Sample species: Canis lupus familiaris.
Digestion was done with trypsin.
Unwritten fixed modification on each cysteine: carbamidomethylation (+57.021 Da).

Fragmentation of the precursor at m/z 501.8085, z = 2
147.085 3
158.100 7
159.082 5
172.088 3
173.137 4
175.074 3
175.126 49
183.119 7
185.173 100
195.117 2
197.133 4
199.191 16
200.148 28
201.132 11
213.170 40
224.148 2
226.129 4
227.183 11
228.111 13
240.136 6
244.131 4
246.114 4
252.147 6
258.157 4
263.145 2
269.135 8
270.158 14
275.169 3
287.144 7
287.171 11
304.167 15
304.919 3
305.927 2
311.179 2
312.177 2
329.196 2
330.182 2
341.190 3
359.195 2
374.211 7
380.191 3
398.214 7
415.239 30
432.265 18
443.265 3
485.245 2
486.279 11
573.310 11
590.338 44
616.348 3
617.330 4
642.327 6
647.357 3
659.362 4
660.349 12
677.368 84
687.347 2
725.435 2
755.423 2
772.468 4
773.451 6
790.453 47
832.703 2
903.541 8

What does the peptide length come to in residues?
9 amino acid residues.

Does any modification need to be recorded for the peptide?
No reportable modification.

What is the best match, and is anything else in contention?
1) VLLSSAKER: 0.99

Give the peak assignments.
304.17 -> y2, 432.27 -> y3, 590.34 -> y5, 677.37 -> y6, 790.45 -> y7, 903.54 -> y8, 415.24 -> y3-17, 486.28 -> y4-17, 573.31 -> y5-17, 659.36 -> y6-18, 660.35 -> y6-17, 330.18 -> y6-18(2+), 443.27 -> y8-18(2+), 159.08 -> SA internal, 175.07 -> SS internal, 227.18 -> LL internal, 246.11 -> SSA internal, 287.17 -> SAK internal, 359.20 -> LSSA internal, 374.21 -> SSAK internal

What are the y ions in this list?
y2, y3, y5, y6, y7 and y8.

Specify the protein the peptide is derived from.
Albumin (ALB, P49822), residues 213 to 221.

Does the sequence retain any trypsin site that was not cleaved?
It contains 1, located after K7.